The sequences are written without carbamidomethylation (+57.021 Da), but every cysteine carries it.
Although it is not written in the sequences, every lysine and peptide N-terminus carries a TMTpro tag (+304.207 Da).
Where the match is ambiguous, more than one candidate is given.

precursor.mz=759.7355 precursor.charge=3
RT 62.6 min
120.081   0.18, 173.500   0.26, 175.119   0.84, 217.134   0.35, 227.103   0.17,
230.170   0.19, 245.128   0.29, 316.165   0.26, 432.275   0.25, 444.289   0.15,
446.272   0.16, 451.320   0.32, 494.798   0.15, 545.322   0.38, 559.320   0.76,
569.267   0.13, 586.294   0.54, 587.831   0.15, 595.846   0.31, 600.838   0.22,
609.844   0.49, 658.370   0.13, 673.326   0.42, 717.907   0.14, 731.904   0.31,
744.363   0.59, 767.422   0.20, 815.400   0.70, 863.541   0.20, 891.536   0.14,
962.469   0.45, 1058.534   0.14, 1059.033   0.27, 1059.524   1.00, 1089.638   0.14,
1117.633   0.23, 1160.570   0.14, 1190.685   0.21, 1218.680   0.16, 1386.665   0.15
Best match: RPVSFPETPFAASPAGADR
Chance of being right: 99%
Could also be: -
Chemical formula: C96[13C]7H158N26[15N]2O30
Theoretical neutral mass: 2276.1874 Da
Mass error: -1.2 ppm
Share of listed intensity explained: 79%
Backbone bonds with an ion: 10 of 18
Protein match: Signal-induced proliferation-associated 1 like 3 (Sipa1l3, F1LYG2)
Position in protein: 1126-1144
Protein's organism: Rattus norvegicus
Neutral mass: 2276.185 Da
Fragment annotation: y1+ (175.119), y6+ (586.294), y7+ (673.326), y8+ (744.363), y9+ (815.400), y10+ (962.469), y11+ (1059.524), y12+ (1160.570), y14+ (1386.665), b5+ (891.536), b5++ (446.272), b6++ (494.798), b7+ (1117.633), b7++ (559.320), b8+ (1218.680), b8++ (609.844), b9++ (658.370), b10++ (731.904), b11++ (767.422), y6-NH3+ (569.267), b8-H2O++ (600.838), a5+ (863.541), a7+ (1089.638), a8+ (1190.685), int FP-CO (217.134), int PE (227.103), int FP (245.128), int PFA (316.165), imm F (120.081)

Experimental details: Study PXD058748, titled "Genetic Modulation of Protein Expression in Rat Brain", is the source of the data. The analysed material came from Rattus norvegicus. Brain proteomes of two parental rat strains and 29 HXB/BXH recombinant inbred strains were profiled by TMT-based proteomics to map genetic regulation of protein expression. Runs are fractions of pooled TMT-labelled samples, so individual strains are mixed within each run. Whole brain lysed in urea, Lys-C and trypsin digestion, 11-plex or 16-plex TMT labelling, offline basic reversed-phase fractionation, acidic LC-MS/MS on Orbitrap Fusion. Recorded for this sample: material: whole brain. Proteins were proteolysed with trypsin. Spectra were recorded on Orbitrap Fusion using HCD fragmentation.